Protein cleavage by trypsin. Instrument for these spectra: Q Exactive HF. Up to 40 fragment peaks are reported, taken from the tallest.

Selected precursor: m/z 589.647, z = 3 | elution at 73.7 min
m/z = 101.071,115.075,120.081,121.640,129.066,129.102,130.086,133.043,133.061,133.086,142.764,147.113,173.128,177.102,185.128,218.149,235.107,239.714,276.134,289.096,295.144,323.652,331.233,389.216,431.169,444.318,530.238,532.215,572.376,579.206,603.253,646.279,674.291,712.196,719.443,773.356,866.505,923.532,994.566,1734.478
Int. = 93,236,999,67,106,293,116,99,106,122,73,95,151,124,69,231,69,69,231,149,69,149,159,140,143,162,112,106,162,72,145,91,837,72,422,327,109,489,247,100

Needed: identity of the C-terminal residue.
Lysine, written K.

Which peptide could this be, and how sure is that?
* DKC[Carbamidomethyl]GAAAVAGFFQILAK | 99%

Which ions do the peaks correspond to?
Q immonium 101.071
F immonium 120.081
internal GA 129.066
y1-18 129.102
y1-17 130.086
C(cam) immonium 133.043
y1 147.113
internal LA 185.128
y2 218.149
internal FQ 276.134
internal C[Carbamidomethyl]GA 289.096
internal FF 295.144
y3 331.233
internal FQI 389.216
y4 444.318
b5 532.215
y5 572.376
b6 603.253
b7 674.291
y6 719.443
b8 773.356
y7 866.505
y8 923.532
y9 994.566

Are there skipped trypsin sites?
Total missed: 1 (after K2).